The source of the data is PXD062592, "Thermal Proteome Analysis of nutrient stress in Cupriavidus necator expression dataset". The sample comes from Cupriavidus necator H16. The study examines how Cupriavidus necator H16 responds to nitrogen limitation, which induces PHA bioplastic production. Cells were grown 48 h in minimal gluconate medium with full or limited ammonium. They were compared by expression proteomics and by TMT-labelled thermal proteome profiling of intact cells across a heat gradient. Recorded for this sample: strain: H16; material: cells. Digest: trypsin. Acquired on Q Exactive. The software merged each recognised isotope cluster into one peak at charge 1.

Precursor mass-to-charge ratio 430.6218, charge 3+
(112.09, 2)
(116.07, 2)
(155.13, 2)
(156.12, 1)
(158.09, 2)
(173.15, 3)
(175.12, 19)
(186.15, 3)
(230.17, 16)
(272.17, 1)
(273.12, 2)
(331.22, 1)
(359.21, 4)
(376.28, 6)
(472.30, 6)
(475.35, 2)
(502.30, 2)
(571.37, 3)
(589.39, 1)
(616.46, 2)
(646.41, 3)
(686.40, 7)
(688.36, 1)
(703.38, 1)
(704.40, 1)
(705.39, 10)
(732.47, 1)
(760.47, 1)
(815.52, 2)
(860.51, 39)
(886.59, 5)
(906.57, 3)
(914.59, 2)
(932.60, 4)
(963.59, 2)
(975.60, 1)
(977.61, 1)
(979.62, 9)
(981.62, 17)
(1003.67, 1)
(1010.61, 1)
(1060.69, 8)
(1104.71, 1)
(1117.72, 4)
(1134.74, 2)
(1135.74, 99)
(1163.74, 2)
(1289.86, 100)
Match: (+229.16)-GK(+229.16)GGGVK(+229.16)
How sure: 0.90
Other candidates: none in contention
Theoretical neutral mass: 1288.8436 Da | Precursor error: +0.0 ppm | Intensity explained: 34% | Bonds covered: 5 of 6 | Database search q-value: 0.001 | Taxon: Cupriavidus necator
Ion assignments:
(112.09, 2) (unassigned)
(116.07, 2) (unassigned)
(155.13, 2) (unassigned)
(156.12, 1) (unassigned)
(158.09, 2) (unassigned)
(173.15, 3) (unassigned)
(175.12, 19) (unassigned)
(186.15, 3) (unassigned)
(230.17, 16) (tag ion)
(272.17, 1) (unassigned)
(273.12, 2) (unassigned)
(331.22, 1) (unassigned)
(359.21, 4) (unassigned)
(376.28, 6) (y1)
(472.30, 6) (unassigned)
(475.35, 2) (y2)
(502.30, 2) (unassigned)
(571.37, 3) (unassigned)
(589.39, 1) (y4)
(616.46, 2) (a2)
(646.41, 3) (y5)
(686.40, 7) (unassigned)
(688.36, 1) (unassigned)
(703.38, 1) (unassigned)
(704.40, 1) (unassigned)
(705.39, 10) (unassigned)
(732.47, 1) (unassigned)
(760.47, 1) (unassigned)
(815.52, 2) (b5)
(860.51, 39) (unassigned)
(886.59, 5) (a6)
(906.57, 3) (unassigned)
(914.59, 2) (b6)
(932.60, 4) (unassigned)
(963.59, 2) (unassigned)
(975.60, 1) (unassigned)
(977.61, 1) (unassigned)
(979.62, 9) (unassigned)
(981.62, 17) (unassigned)
(1003.67, 1) (y6)
(1010.61, 1) (unassigned)
(1060.69, 8) (unassigned)
(1104.71, 1) (unassigned)
(1117.72, 4) (unassigned)
(1134.74, 2) (unassigned)
(1135.74, 99) (unassigned)
(1163.74, 2) (unassigned)
(1289.86, 100) (prec)